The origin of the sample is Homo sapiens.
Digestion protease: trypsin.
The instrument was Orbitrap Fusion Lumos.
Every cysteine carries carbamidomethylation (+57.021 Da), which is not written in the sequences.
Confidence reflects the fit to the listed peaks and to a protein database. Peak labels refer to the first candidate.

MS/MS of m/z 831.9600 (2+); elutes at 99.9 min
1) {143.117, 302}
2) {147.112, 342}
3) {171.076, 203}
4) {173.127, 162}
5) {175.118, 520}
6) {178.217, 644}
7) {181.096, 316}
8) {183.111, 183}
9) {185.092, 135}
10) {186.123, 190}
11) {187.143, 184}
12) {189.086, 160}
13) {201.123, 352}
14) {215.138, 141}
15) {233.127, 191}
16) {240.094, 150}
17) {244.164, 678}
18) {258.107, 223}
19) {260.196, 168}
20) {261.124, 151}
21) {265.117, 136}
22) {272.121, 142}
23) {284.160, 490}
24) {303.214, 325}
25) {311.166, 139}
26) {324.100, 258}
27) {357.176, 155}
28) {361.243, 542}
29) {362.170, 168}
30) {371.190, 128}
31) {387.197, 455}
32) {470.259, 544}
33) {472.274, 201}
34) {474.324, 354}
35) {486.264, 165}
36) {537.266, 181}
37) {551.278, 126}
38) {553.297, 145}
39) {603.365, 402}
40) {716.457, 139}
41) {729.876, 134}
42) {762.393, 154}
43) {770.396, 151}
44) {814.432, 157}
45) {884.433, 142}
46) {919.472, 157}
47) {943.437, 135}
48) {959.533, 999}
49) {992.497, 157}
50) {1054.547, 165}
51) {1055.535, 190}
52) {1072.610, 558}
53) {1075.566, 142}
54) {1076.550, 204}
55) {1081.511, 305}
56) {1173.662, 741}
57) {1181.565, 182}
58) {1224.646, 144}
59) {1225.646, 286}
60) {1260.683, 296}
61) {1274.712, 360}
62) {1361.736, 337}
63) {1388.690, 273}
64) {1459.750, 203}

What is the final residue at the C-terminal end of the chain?
K, that is, lysine.

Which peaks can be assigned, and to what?
147.11  y1
260.20  y2
361.24  y3
474.32  y4
603.37  y5
716.46  y6
959.53  y8
1072.61  y9
1173.66  y10
1274.71  y11
1361.74  y12
201.12  b2
183.11  b2-H2O
284.16  b3-H2O
371.19  b4-H2O
173.13  a2
357.18  int IEN
470.26  int IENI

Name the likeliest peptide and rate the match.
- LSTSTTIENIEITIK, confident

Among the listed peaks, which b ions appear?
b2.

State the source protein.
Gamma-adducin (ADD3, Q9UEY8), residues 649 to 663.